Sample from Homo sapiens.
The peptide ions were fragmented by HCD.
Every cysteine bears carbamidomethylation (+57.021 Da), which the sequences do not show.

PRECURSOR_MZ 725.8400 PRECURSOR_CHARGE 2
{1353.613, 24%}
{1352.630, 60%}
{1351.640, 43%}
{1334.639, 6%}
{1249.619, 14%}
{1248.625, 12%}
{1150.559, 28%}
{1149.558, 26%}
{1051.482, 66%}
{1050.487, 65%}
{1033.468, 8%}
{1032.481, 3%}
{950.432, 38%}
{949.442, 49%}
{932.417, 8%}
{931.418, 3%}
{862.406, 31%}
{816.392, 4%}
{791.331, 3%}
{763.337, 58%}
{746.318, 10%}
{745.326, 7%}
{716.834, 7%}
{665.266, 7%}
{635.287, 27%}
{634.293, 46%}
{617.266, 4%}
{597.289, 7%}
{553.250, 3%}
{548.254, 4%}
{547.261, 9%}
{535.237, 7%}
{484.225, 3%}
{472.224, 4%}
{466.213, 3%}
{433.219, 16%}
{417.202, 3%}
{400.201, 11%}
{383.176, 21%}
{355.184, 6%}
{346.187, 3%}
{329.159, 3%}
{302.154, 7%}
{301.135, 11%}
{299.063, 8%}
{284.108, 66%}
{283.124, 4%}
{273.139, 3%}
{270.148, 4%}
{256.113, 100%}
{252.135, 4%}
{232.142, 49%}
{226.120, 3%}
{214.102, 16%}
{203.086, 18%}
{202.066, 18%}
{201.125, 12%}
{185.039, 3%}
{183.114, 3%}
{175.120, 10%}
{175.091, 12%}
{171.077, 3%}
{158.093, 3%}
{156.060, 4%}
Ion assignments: 158.09: y1-NH3, 175.12: y1, 183.11: internal VT-H2O, 201.13: internal VT, 232.14: y2, 284.11: b2-H2O, 329.16: y3-NH3, 346.19: y3, 383.18: b3-H2O, 417.20: internal TSVE, 433.22: y4, 466.21: y9-H2O 2+, 484.23: b4-H2O, 547.26: y5, 617.27: y6-NH3, 634.29: y6, 716.83: prec-H2O 2+, 745.33: y7-H2O, 746.32: y7-NH3, 763.34: y7, 862.41: y8, 932.42: y9-NH3, 949.44: y9, 1032.48: y10-H2O, 1033.47: y10-NH3, 1050.49: y10, 1051.48: y10 isotope, 1149.56: y11, 1150.56: y11 isotope, 1248.63: y12, 1249.62: y12 isotope
Proposed peptides: {"[Acetyl]-CVVTSVESNSNGR": "firm"}
Mods: acetylation on the N-terminus; Chemical formula: C56H95N19O24S; Precursor mass error: +9.4 ppm; Explained intensity: 58%; Protein: Pleckstrin (PLEK, P08567); Location: 295-307; Measured neutral mass: 1449.665 Da; Order not shown by the fragments: none